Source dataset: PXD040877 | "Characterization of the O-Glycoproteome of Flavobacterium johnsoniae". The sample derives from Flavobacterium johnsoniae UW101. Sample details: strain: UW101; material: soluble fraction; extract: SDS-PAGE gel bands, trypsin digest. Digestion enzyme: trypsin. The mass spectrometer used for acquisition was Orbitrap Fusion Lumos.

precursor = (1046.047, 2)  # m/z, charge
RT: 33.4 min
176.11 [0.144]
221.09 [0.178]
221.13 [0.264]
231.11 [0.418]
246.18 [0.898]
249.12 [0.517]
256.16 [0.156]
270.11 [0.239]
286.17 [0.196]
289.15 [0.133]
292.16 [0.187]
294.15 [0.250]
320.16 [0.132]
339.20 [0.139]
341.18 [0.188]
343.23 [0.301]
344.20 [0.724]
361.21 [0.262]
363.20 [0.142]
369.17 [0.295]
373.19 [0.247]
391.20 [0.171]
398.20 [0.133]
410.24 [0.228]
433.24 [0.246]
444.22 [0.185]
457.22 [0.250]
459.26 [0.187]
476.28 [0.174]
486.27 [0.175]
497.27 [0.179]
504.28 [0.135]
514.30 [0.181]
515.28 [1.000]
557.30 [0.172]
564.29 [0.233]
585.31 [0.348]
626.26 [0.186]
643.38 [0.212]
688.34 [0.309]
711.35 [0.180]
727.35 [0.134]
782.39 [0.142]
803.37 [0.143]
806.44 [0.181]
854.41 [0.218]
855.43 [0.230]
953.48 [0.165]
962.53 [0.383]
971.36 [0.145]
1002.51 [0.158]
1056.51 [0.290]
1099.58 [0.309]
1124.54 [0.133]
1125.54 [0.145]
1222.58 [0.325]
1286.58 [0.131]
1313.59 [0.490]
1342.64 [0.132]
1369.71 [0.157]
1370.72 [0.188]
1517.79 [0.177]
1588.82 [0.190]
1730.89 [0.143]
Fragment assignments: y2 (246.18) | y3 (361.21) | y5 (515.28) | y6 (643.38) | y7 (806.44) | y9 (962.53) | y10 (1099.58) | y13 (1369.71) | b2 (249.12) | b4 (433.24) | b5 (504.28) | b17 (1730.89) | b2-H2O (231.11) | b3-H2O (344.20) | b5-H2O (486.27) | b6-H2O (557.30) | a2 (221.13) | a5 (476.28) | int. IAA (256.16) | int. PGN[+0.9840] (270.11) | int. TIA (286.17) | int. VHG (294.15) | int. GVY (320.16) | int. PGN[+0.9840]V (369.17) | int. KPGN[+0.9840] (398.20) | int. HGVY (457.22) | y13+i (1370.72)
Interpretation: FTIAAAFGNVHGVYKPGN[+0.9840]VK (high)
PTMs: deamidation on N18; Formula: C98H147N25O26; Explained intensity: 53%; Bond coverage: 11 of 19; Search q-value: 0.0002; Protein: Fructose-bisphosphate aldolase (Fjoh_1463, A5FJW7); Residues: 213-232; Taxon: Flavobacterium johnsoniae; Precursor neutral mass: 2090.079 Da; Order not shown by the fragments: F1-T2, I3-A4, A6-F7, G8-V10, G12-V13, P16-G17, V19-K20